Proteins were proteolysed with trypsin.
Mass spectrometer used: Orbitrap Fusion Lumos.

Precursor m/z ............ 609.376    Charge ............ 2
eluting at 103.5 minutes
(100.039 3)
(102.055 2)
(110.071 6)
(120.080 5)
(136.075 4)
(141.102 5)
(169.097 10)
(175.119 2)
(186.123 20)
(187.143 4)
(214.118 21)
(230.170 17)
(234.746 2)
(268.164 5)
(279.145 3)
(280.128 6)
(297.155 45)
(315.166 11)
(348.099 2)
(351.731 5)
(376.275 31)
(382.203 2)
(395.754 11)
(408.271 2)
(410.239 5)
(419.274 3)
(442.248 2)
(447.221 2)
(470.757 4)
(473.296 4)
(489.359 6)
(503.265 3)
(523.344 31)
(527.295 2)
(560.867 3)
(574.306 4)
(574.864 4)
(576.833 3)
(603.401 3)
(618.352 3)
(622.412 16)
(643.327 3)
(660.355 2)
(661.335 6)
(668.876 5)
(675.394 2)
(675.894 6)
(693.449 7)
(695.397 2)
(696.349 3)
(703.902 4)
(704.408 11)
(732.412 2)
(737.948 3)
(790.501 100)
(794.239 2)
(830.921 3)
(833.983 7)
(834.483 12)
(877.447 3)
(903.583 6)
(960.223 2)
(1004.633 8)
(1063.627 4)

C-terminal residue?
Lysine, K.

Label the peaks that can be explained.
376.275 y1 +K(+229.16) | 523.344 y2 +F | 622.412 y3 +V | 693.449 y4 +A | 790.501 y5 +P | 395.754 y5 2+ | 903.583 y6 +L | 1004.633 y7 +T | 214.118 b2 +NV | 315.166 b3 +T | 297.155 b3-H2O | 410.239 b4-H2O | 186.123 a2 | 141.102 int. PA-CO | 169.097 int. PA | 268.164 int. PAV | 120.080 F immonium | 230.170 whole tag

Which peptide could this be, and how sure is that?
NVTLPAVFK(+229.16)
How sure: 99%

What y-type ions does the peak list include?
y1, y2, y3, y4, y5, y6 and y7.

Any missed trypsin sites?
No, none.

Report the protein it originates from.
Large ribosomal subunit protein uL4 (RPL4, A0ABI7XSW3), residues 44 to 52.